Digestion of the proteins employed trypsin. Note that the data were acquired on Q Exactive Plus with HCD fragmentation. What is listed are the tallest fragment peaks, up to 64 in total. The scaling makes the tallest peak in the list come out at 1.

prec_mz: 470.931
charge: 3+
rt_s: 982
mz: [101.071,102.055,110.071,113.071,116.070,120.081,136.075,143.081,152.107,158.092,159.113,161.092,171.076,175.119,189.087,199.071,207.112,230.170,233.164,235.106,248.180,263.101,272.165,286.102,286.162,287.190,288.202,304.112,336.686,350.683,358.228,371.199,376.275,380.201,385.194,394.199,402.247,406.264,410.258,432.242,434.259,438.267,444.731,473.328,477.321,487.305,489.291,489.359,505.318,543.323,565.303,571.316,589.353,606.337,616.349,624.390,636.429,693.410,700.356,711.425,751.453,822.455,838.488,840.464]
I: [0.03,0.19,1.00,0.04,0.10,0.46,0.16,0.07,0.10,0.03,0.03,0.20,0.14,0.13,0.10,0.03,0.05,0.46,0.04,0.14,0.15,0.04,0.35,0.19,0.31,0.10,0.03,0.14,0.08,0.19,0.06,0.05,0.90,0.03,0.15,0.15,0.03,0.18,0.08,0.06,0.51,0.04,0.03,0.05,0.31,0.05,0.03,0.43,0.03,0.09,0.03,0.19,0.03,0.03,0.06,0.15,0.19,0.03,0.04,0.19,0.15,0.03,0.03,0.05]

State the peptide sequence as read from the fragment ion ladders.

A neutral mass of 1409.771 Da follows from the precursor at m/z 470.931 with charge 3+.

From the C-terminus, the y series, with water plus one proton (19.018) as its origin:
y1 376.275: +357.257 = K(+229.16)
y2 477.321: +101.046 = T
y3 624.390: +147.069 = F
y4 711.425: +87.035 = S
y5 840.464: +129.039 = E
Last y -> MH+ (whole peptide): 570.31 = an unassigned stretch

Beginning at a proton (1.007), read the b ions from the N-terminus:
b1 287.190: +286.183 = G with the terminal +229.16
b2 434.259: +147.069 = F
b3 571.316: +137.057 = H
b4 700.356: +129.040 = E

Sequence matched: (tmt)-GFHESFTK(tmt) (theoretical mass 1409.771 Da).

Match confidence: 0.99
Ion assignments: imm. E 102.055, imm. H 110.071, imm. F 120.081, internal-SF-28 207.112, intact tag 230.170, internal-SF 235.106, b3^2 286.162, b1 287.190, b4^2 350.683, y1 376.275, b5-18^2 385.194, b5^2 394.199, a2 406.264, b2 434.259, y2 477.321, a3 543.323, b3 571.316, y3 624.390, y4-18 693.410, b4 700.356, y4 711.425, y5-18 822.455, y5 840.464